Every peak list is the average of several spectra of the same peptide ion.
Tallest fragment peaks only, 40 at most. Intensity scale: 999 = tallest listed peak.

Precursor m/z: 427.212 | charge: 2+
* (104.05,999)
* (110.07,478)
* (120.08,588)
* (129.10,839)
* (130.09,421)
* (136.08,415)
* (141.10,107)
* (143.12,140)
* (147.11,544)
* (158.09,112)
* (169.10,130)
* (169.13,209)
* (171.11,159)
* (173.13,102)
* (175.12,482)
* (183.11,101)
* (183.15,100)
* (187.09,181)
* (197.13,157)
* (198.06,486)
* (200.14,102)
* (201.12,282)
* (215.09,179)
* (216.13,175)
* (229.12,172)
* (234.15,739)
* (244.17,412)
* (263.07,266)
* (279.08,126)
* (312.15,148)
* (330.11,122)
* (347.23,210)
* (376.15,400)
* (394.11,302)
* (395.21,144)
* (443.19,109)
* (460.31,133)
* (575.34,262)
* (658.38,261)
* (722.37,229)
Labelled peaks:
* 147.11 = y1 +K
* 234.15 = y2 +S
* 347.23 = y3 +I
* 460.31 = y4 +L
* 575.34 = y5 +D
* 722.37 = y6 +M(ox)
* 279.08 = b2 +MM(ox)
* 394.11 = b3 +D
* 129.10 = y1-H2O
* 130.09 = y1-NH3
* 216.13 = y2-H2O
* 658.38 = y6-CH4SO
* 215.09 = b2-CH4SO
* 330.11 = b3-CH4SO
* 443.19 = b4-CH4SO
* 395.21 = precursor-CH4SO(2+)
* 376.15 = M(ox)DL internal
* 104.05 = M immonium
Leading candidate: MM(ox)DLISK (80%); or M(ox)MDLISK (15%)

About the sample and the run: The analysed material came from Escherichia coli. Precursors were fragmented using HCD.